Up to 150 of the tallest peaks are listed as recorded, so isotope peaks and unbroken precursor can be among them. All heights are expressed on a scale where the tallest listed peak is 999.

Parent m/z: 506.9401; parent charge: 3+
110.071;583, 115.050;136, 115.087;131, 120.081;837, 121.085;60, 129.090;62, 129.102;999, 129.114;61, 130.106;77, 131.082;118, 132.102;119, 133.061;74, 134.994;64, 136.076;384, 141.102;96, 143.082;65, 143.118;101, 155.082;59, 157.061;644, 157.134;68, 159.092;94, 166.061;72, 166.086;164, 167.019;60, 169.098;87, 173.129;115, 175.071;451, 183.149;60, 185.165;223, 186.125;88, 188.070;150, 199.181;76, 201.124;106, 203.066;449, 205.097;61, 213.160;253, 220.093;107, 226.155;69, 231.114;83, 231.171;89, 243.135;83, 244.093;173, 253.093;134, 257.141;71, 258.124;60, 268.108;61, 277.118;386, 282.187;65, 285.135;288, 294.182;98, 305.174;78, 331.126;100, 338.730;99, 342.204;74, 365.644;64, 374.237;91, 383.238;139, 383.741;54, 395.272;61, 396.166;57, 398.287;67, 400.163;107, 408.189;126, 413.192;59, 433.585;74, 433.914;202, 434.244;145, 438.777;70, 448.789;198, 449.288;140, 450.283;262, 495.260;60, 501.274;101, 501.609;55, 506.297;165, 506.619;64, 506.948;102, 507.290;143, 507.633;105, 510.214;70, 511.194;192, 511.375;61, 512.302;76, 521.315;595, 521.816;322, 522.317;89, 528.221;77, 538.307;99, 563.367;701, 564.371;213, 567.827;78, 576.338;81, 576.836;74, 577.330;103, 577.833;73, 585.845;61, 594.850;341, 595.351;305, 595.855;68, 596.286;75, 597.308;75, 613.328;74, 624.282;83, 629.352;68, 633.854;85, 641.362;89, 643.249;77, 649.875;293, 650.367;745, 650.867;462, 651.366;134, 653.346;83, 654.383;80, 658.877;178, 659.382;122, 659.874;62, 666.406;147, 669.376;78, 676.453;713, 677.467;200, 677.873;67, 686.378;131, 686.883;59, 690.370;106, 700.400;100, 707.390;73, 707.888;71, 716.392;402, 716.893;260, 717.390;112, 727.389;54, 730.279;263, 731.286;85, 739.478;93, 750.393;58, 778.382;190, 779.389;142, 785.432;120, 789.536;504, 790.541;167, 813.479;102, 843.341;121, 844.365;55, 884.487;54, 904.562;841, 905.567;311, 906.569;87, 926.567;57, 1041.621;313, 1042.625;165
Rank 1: SDQFHDILIRKF, probability 0.99
Modifications: none | Monoisotopic mass: 1517.7991 Da | Precursor error: -0.4 ppm | Matched intensity: 54% | Species: Homo sapiens | Measured neutral mass: 1517.798 Da
Ion assignments:
mz,ion
904.562,y7
120.081,imm(F)
650.367,y10-NH3 2+
676.453,y5
563.367,y4
521.315,y8 2+
110.071,imm(H)
789.536,y6
650.867,y10-NH3 2+ isotope
175.071,a2
203.066,b2
716.392,y11 2+
594.850,y9 2+
521.816,y8 2+ isotope
1041.621,y8
905.567,y7 isotope
595.351,y9 2+ isotope
649.875,y10-H2O 2+
285.135,int. FH
730.279,b6
450.283,y3
716.893,y11 2+ isotope
564.371,y4 isotope
658.877,y10 2+
244.093,int. DQ
790.541,y6 isotope
1042.625,y8 isotope
166.086,y1
651.366,y10-NH3 2+ 2nd isotope
253.093,int. HD
659.382,y10 2+ isotope
717.390,y11 2+ 2nd isotope
400.163,int. FHD
331.126,b3
338.730,y5 2+
294.182,y2
522.317,y8 2+ 2nd isotope
906.569,y7 2nd isotope
731.286,b6 isotope
528.221,int. DQFH
342.204,int. DIL
707.390,y11-H2O 2+
257.141,int. FH-CO
707.888,y11-H2O 2+ isotope
595.855,y9 2+ 2nd isotope
398.287,int. IRK
282.187,y4 2+
365.644,b6 2+
585.845,y9-H2O 2+
129.114,imm(R)
511.375,int. LIRK
395.272,y6 2+
121.085,imm(F) isotope
413.192,int. QFH

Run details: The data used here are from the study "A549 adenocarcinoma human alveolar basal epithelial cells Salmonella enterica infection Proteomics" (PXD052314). Organisms in this study: Escherichia coli and Homo sapiens. Recorded for this sample: strain: A549; material: cells. These peptides were analyzed without prior protease digestion. MS/MS on Orbitrap Exploris 480, fragmentation by HCD.